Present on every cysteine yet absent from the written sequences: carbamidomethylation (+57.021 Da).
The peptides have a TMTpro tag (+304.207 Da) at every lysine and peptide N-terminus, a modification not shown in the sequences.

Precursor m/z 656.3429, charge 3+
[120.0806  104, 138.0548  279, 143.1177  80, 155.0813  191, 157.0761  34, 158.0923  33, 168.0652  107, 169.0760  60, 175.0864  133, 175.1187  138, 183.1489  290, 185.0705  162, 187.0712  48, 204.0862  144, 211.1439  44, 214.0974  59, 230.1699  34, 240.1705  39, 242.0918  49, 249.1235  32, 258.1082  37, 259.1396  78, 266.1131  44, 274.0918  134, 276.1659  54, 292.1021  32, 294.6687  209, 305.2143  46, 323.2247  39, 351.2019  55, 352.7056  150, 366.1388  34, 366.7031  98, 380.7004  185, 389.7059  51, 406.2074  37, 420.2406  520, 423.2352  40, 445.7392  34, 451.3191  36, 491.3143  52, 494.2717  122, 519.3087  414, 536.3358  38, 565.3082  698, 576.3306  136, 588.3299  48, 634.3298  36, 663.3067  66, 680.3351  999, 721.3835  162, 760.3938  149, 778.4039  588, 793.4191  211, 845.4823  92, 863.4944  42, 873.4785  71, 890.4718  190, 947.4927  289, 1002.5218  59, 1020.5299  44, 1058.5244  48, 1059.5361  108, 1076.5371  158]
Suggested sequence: DVW[+15.9949]GIEGPIDAAFTR (90%)
Mods: oxidation on W3 | Calculated monoisotopic mass: 1966.0121 Da | Matched intensity: 70% | Protein: Vitronectin (VTN, P04004) | Precursor neutral mass: 1966.007 Da | Order taken from the database: none
Fragment assignments:
[120.0806  104 = F immonium, 138.0548  279 = ?, 143.1177  80 = ?, 155.0813  191 = GP internal, 157.0761  34 = ?, 158.0923  33 = y1-NH3+, 168.0652  107 = ?, 169.0760  60 = ?, 175.0864  133 = ?, 175.1187  138 = y1+, 183.1489  290 = PI-CO internal, 185.0705  162 = ?, 187.0712  48 = EG internal, 204.0862  144 = ?, 211.1439  44 = PI internal, 214.0974  59 = ?, 230.1699  34 = ?, 240.1705  39 = ?, 242.0918  49 = ?, 249.1235  32 = FT internal, 258.1082  37 = DAA internal, 259.1396  78 = y2-NH3+, 266.1131  44 = ?, 274.0918  134 = ?, 276.1659  54 = y2+, 292.1021  32 = ?, 294.6687  209 = ?, 305.2143  46 = tag ion, 323.2247  39 = ?, 351.2019  55 = ?, 352.7056  150 = ?, 366.1388  34 = ?, 366.7031  98 = ?, 380.7004  185 = ?, 389.7059  51 = ?, 406.2074  37 = y3-NH3+, 420.2406  520 = b1+, 423.2352  40 = y3+, 445.7392  34 = y8++, 451.3191  36 = ?, 491.3143  52 = a2+, 494.2717  122 = y4+, 519.3087  414 = b2+, 536.3358  38 = ?, 565.3082  698 = y5+, 576.3306  136 = ?, 588.3299  48 = ?, 634.3298  36 = ?, 663.3067  66 = y6-NH3+, 680.3351  999 = y6+, 721.3835  162 = b3+, 760.3938  149 = b4-H2O+, 778.4039  588 = b4+, 793.4191  211 = y7+, 845.4823  92 = ?, 863.4944  42 = ?, 873.4785  71 = b5-H2O+, 890.4718  190 = y8+, 947.4927  289 = y9+, 1002.5218  59 = b6-H2O+, 1020.5299  44 = b6+, 1058.5244  48 = y10-H2O+, 1059.5361  108 = b7-H2O+, 1076.5371  158 = y10+]

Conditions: The sample analysed here came from Homo sapiens. Digestion enzyme: trypsin. The instrument was Orbitrap Exploris 480, and the fragmentation method was HCD.